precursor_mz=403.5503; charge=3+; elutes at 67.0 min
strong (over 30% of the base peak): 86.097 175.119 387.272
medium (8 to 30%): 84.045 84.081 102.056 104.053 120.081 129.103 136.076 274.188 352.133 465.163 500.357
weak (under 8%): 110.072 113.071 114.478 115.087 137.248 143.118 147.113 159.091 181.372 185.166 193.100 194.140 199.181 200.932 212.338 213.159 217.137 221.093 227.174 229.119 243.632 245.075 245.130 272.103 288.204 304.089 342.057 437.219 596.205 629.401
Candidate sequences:
* YGMIDEILVR | 0.99
PTMs: none | Formula: C54H89N13O16S | Calculated mass: 1207.6271 Da | Precursor error: +1.6 ppm | Matched intensity: 76% | Bond coverage: 7 of 9 | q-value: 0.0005 | Stretches of unproven order: Y1-G2, I4-D5
Peak identities: 86.10 immonium L/I, 387.27 y3, 175.12 y1, 274.19 y2, 104.05 immonium M, 136.08 immonium Y, 500.36 y4, 352.13 b3, 102.06 immonium E, 84.05 immonium E-H2O, 221.09 b2, 185.17 internal LV-CO, 217.14 internal MI-CO, 629.40 y5, 213.16 internal LV, 194.14 y3^2+, 227.17 internal IL, 245.13 internal MI, 229.12 internal ID, 245.08 internal DE, 199.18 internal IL-CO, 193.10 a2

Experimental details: The sample was prepared from Maribacter sp. MAR_2009_72. Experimental condition: strain: MAR_2009_72 (DSM 29384); material: cells; medium: HaHa_100V with 0.3 g/L casamino acids; treatment: galactose; dose: 2 g/L; time: harvest at OD600 0.25. Digest: trypsin. Instrument: Q Exactive HF, HCD.